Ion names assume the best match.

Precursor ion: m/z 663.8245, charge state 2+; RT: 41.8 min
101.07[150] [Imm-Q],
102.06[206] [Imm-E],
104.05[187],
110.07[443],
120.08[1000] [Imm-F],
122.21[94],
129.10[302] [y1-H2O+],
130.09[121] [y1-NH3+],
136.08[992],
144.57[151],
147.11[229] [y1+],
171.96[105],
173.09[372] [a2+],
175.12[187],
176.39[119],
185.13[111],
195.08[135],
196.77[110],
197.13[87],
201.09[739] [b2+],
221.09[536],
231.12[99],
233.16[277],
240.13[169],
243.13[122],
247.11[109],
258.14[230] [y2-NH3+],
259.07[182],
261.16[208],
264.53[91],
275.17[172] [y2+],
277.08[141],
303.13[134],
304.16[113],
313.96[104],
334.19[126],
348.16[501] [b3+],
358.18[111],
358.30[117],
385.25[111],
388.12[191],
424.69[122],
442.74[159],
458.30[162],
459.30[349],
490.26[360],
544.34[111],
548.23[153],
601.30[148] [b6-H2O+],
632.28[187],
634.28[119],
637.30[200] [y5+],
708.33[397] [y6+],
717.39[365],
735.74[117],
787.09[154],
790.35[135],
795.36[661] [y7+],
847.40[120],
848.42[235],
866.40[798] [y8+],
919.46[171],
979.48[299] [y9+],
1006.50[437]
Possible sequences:
1) AEFLASAC[+57.0215]TTQK (99%)
Molecular formula: C56H91N15O20S
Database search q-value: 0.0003
Organism: Dicentrarchus labrax
Neutral mass: 1325.634 Da

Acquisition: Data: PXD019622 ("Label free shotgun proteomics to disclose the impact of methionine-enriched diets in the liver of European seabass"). Organism(s): Dicentrarchus labrax. Sample conditions: material: liver; time: 85 days of feeding. Digestion was done with trypsin. Tandem mass spectra were obtained on Q Exactive.